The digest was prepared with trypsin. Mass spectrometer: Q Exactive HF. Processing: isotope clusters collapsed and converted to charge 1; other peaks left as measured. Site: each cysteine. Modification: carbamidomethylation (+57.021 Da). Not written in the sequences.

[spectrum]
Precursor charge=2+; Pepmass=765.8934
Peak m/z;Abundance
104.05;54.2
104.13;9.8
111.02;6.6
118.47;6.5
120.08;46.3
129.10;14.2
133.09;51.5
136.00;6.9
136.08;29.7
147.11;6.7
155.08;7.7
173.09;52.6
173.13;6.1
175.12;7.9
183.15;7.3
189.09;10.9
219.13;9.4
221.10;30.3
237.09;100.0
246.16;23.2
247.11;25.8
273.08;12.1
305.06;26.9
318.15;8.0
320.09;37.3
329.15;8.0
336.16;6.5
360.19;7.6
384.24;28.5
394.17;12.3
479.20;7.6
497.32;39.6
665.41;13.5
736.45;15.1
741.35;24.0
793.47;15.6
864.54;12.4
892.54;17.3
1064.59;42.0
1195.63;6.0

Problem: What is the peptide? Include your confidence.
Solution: LNRLPAAGVGDMVM[Oxidation]A - confident, 98%

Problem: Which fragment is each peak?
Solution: [(104.05, "Imm-M"), (173.09, "y2-64"), (237.09, "y2"), (318.15, "y3-18"), (329.15, "int(GVGD)"), (336.16, "y3"), (384.24, "b3"), (497.32, "b4"), (665.41, "b6"), (736.45, "b7"), (793.47, "b8"), (864.54, "a9"), (892.54, "b9"), (1064.59, "b11"), (1195.63, "b12")]

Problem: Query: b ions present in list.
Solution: b3, b4, b6, b7, b8, b9, b11 and b12.

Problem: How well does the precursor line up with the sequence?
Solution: The error is +1.8 ppm, given a calculated m/z of 765.8920.

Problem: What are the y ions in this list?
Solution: y2 and y3.